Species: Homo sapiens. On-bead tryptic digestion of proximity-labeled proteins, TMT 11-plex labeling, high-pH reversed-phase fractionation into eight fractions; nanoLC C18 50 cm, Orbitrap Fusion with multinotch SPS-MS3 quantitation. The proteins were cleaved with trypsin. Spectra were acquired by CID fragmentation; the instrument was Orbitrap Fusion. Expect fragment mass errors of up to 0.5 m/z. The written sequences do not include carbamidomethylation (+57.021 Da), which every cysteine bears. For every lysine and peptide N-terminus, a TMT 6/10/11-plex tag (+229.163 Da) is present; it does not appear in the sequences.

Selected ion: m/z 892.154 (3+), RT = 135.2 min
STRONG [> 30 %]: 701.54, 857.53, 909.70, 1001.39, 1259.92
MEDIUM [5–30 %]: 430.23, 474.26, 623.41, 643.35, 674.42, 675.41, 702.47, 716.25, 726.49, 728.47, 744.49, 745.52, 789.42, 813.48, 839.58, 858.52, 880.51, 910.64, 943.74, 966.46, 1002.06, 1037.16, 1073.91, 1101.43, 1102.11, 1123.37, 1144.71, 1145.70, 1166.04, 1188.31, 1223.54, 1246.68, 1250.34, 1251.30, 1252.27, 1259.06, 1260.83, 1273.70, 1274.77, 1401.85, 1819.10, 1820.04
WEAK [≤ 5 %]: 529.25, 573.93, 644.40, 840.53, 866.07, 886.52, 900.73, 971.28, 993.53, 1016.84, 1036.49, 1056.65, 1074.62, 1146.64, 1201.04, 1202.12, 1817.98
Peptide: AEVNTIPGFDGVVKDAEEAVR, 0.99
Modifications: only the fixed ones
Formula: C112[13C]8H194N28[15N]2O38
Monoisotopic mass: 2673.4379 Da
Explained intensity: 64%
Bond coverage: 14 of 20
Taxon: Homo sapiens
Observed mass: 2673.440 Da
Fragment annotation:
430.23  b(2)
474.26  y(4)
529.25  b(3)
573.93  y(8)^2
623.41  y(9)^2
643.35  b(4)
674.42  y(6)
675.41  y(6) isotope
701.54  y(11)^2
726.49  b(5)-H2O
744.49  b(5)
745.52  b(5) isotope
789.42  y(7)
839.58  b(6)-H2O
857.53  b(6)
858.52  b(6) isotope
909.70  y(15)^2
943.74  b(14)^2
966.46  y(16)^2
993.53  b(8)-H2O
1001.39  b(15)^2
1016.84  y(17)^2
1036.49  b(16)^2
1073.91  y(18)^2
1101.43  b(17)^2
1123.37  y(19)^2
1166.04  b(18)^2
1201.04  b(19)^2
1273.70  b(10)
1274.77  b(10) isotope
1401.85  y(11)
1817.98  y(15)
1819.10  y(15) isotope